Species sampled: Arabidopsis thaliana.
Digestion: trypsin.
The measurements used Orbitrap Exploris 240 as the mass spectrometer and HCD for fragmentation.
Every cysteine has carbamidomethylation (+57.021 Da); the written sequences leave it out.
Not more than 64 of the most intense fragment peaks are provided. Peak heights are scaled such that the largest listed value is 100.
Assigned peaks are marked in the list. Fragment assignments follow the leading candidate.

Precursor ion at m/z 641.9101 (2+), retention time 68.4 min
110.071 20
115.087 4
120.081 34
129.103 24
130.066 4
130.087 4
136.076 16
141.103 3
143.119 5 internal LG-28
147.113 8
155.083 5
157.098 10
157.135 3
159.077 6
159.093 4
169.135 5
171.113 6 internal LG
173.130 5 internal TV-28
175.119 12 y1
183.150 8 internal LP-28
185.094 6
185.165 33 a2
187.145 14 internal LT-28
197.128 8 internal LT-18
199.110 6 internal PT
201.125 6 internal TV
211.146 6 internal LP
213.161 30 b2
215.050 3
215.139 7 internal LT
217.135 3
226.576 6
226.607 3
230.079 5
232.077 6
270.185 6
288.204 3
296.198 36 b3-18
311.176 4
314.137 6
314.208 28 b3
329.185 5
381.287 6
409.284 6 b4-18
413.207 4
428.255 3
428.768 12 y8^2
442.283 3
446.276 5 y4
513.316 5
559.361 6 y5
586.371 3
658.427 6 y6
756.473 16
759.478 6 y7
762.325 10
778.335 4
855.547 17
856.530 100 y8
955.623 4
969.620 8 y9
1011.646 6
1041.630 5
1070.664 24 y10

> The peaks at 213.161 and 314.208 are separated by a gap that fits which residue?
The step is 101.047; threonine (T) has residue mass 101.048 and matches it.

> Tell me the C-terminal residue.
Arginine (R).

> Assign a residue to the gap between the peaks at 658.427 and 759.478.
The residue mass of threonine (T) is 101.048, which matches the gap of 101.051.

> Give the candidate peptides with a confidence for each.
1) VLTLPTVLTLGR (90%)
2) VITLPTVLTLGR (5%)
The I/L forms fit the peaks equally well.

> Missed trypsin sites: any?
The peptide contains none.

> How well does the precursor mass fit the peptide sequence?
The calculated m/z equals 641.9083; accordingly, the error equals +2.8 ppm.